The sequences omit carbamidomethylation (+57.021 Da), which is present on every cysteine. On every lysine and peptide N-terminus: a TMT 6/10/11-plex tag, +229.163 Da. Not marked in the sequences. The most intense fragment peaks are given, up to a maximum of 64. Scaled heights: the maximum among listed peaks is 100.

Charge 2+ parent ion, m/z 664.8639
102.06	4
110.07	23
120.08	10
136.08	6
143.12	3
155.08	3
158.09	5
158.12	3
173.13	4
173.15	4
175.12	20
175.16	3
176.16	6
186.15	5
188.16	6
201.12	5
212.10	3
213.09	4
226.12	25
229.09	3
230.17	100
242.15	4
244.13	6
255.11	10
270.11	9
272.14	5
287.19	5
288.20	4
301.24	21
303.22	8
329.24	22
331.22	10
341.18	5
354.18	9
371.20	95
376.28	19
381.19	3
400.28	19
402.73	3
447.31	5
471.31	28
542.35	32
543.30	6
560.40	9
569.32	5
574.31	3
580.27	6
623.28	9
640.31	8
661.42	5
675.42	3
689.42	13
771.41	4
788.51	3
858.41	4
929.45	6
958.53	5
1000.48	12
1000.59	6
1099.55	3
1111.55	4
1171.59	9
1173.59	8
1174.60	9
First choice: VAAAFPGDVD(-h2o)R (confidence 0.90)
Modifications: dehydration on D10
Molecular formula: C57[13C]4H94N15[15N]O17
Backbone bonds with an ion: 8 of 10
Precursor neutral mass: 1327.713 Da
Residues the ladder does not order: P6-D8
Fragment assignments: 120.08 immonium F | 155.08 int PG | 158.09 y(1)-NH3 | 175.12 y(1) | 230.17 whole tag | 255.11 y(2)-NH3 | 270.11 int PGD | 272.14 y(2) | 301.24 a(1) | 329.24 b(1) | 354.18 y(3)-NH3 | 371.20 y(3) | 400.28 b(2) | 471.31 b(3) | 542.35 b(4) | 623.28 y(6)-NH3 | 640.31 y(6) | 661.42 a(5) | 689.42 b(5) | 858.41 y(8) | 929.45 y(9) | 958.53 b(8) | 1000.48 y(10)

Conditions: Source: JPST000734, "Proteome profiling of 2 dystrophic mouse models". Organism of origin: Mus musculus. Recorded for this sample: strain: C57BL/6 background; material: tibialis anterior muscle; health: mixed: healthy and Duchenne muscular dystrophy models; multiplexed genotypes: wild type, mdx, mdx52 (3 mice each); fraction: IEF fraction 29. Digestion was done with trypsin. These are HCD spectra acquired on Q Exactive.